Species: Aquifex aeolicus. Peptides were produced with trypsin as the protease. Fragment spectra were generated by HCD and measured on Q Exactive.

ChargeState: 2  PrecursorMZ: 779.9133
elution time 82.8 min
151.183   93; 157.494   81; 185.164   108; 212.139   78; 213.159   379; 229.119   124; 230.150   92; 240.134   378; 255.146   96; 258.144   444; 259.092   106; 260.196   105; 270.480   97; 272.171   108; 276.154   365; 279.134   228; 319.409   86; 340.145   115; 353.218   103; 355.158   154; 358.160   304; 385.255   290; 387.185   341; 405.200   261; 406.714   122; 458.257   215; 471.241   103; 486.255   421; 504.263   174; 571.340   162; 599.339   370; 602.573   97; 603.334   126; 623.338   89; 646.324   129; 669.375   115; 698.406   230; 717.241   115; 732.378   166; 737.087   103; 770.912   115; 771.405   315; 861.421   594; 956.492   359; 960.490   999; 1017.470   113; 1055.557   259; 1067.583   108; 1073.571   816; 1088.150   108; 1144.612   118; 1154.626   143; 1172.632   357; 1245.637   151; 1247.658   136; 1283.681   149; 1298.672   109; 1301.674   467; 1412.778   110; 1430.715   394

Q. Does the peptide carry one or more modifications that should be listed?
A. No reportable modification.

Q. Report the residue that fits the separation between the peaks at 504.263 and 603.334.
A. The gap is 99.071, which matches valine (V), residue mass 99.068.

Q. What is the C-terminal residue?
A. The residue is lysine (K).

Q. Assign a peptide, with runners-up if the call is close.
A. KEEVIVEEVVEEK, probability 0.99

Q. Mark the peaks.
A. int VI-CO at 185.164 | int VI at 213.159 | int EV at 229.119 | a2 at 230.150 | b2-H2O at 240.134 | b2 at 258.144 | int EE at 259.092 | y2 at 276.154 | int EEV at 358.160 | b3 at 387.185 | y3 at 405.200 | a4 at 458.257 | int EEVI at 471.241 | b4 at 486.255 | y4 at 504.263 | a5 at 571.340 | b5 at 599.339 | y5 at 603.334 | b6 at 698.406 | y6 at 732.378 | parent-H2O(2+) at 770.912 | parent-NH3(2+) at 771.405 | y7 at 861.421 | b8 at 956.492 | y8 at 960.490 | b9 at 1055.557 | y9 at 1073.571 | b10 at 1154.626 | y10 at 1172.632 | b11 at 1283.681 | y11 at 1301.674 | y12 at 1430.715

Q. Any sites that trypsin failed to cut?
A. Missed cleavages: 1; C-terminal to K1.